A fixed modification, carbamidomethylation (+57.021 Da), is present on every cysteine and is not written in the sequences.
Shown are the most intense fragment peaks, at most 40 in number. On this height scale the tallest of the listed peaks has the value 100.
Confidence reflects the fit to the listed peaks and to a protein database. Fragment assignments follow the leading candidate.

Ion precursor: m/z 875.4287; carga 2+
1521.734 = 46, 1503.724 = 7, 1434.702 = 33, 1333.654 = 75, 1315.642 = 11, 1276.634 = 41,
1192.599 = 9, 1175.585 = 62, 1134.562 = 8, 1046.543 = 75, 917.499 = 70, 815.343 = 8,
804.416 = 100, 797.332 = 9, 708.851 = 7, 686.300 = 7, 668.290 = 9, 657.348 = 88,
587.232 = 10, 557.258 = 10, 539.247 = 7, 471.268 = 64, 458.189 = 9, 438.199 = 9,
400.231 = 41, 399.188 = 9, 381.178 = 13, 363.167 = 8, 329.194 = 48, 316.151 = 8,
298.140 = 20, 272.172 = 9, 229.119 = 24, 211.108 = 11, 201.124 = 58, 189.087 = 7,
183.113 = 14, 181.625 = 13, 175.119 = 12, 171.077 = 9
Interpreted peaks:
mz,ion
175.12,y1 +R
272.17,y2 +P
329.19,y3 +G
400.23,y4 +A
471.27,y5 +A
657.35,y6 +W
804.42,y7 +F
917.50,y8 +L
1046.54,y9 +E
1175.59,y10 +E
1276.63,y11 +T
1333.65,y12 +G
1434.70,y13 +T
1521.73,y14 +S
229.12,b2 +EV
316.15,b3 +S
1315.64,y12-18
708.85,y13-18^2
1503.72,y14-18
211.11,b2-18
298.14,b3-18
399.19,b4-18
557.26,b6-18
686.30,b7-18
815.34,b8-18
201.12,a2
171.08,int(ST-18)
189.09,int(ST)
Match: EVSTGTEELFWAAGPR (99%)
Mods: none; Formula: C78H116N20O26; Monoisotopic mass: 1748.8370 Da; Mass error: +3.4 ppm; Share of listed intensity explained: 89%; Organism: Cricetulus griseus; Neutral mass: 1748.843 Da; Residues the ladder does not order: E1-V2

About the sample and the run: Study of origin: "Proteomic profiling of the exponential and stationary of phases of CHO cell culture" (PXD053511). The origin of the sample is Cricetulus griseus. The sample: strain: CHO-K1GS (non-antibody producing); material: cell pellet; medium: CD FortiCHO with 4 mM L-glutamine; treatment: cycloheximide before harvest; dose: 100 µg/ml for 5 min; time: 96 h (exponential phase). Proteolytic enzyme: trypsin. Setup: Orbitrap Eclipse, HCD.